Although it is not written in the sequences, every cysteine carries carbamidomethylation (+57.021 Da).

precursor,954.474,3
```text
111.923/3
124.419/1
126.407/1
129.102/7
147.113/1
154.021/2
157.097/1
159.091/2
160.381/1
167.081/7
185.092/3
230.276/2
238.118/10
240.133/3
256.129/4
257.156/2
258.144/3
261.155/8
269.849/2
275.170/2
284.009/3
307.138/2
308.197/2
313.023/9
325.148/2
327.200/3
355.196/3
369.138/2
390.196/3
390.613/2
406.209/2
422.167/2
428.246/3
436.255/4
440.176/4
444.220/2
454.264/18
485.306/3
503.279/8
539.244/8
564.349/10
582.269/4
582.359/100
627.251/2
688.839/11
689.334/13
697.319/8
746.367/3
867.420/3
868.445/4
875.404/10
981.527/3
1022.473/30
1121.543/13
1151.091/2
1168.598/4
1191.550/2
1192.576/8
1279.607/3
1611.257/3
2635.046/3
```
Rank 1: KQHSTN[+0.9840]GLSGNNPTSGLWINGDPPLQK, 0.85
PTMs: deamidation on N6; Chemical formula: C123H193N37O42; Monoisotopic mass: 2860.4104 Da; Bonds covered: 9 of 26; Neutral mass: 2860.400 Da
Interpreted peaks:
129.102: y1-H2O
147.113: y1
159.091: W immonium
240.133: b2-NH3
257.156: b2
258.144: y2-NH3
275.170: y2
436.255: internal PPLQ
444.220: internal SGLW
485.306: y4
582.359: y5
697.319: b6
867.420: b8
868.445: y8
981.527: y9

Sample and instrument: The sample was prepared from Homo sapiens. The digest was prepared with trypsin. Fragment ions were generated by HCD.